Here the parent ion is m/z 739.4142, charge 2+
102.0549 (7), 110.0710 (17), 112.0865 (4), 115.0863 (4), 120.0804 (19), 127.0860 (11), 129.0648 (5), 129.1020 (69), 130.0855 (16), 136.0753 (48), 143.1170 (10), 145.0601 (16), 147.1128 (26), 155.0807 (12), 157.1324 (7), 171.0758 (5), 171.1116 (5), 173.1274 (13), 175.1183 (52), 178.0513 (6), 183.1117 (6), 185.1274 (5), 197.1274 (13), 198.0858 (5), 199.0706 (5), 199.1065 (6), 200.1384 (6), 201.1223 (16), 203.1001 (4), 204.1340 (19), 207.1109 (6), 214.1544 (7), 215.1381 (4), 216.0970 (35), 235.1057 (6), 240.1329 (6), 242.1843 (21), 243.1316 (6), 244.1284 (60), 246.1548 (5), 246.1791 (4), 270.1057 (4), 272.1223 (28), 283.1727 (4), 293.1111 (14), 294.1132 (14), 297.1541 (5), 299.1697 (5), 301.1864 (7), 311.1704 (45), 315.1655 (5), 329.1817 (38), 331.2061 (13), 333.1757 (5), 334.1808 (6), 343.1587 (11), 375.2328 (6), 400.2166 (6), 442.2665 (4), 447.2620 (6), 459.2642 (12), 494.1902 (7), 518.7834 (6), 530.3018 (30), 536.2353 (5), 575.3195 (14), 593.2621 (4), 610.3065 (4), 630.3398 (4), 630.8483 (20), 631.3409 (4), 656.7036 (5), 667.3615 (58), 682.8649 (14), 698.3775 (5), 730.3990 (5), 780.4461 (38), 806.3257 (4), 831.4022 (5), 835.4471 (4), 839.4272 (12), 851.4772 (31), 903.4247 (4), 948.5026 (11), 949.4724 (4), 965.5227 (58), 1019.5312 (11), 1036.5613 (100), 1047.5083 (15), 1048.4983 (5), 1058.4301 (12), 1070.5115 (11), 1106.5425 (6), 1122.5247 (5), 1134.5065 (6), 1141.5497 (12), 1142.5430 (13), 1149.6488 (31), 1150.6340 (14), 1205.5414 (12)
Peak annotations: H immonium = 110.0710, R-NH3 immonium = 112.0865, int(IA-CO) = 157.1324, a2 = 173.1274, y1 = 175.1183, b2-H2O = 183.1117, int(IA) = 185.1274, int(SQ-H2O) = 198.0858, b2 = 201.1223, int(SQ) = 216.0970, int(IAN) = 299.1697, a3 = 301.1864, b3-H2O = 311.1704, b3 = 329.1817, y3 = 331.2061, int(SQIA) = 400.2166, b4 = 442.2665, y4 = 459.2642, y10^2 = 518.7834, y5 = 530.3018, y11^2 = 575.3195, b6-NH3 = 610.3065, y12-NH3^2 = 630.8483, y6 = 667.3615, y13^2 = 682.8649, b7 = 698.3775, p-H2O^2 = 730.3990, y7 = 780.4461, y8 = 851.4772, y9-NH3 = 948.5026, y9 = 965.5227, y10-NH3 = 1019.5312, y10 = 1036.5613, y11 = 1149.6488
Sequence: ISQIANALHAQGVR (prob. 99%)
Mods: none
Calculated mass: 1476.8161 Da
Bond coverage: 12 of 13
Protein: acetate--CoA ligase (PTTT1_LOCUS20508, A0A8J9T2C2)
Protein positions: 128-141
Observed mass: 1476.814 Da
Order taken from the database: G12-V13

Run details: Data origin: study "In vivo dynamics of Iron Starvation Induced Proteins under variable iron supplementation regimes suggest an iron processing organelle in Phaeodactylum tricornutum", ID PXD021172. The sample under study is from Phaeodactylum tricornutum. The sample: material: cells. The peptides come from proteins digested with trypsin. The measurements were made on Q Exactive Plus.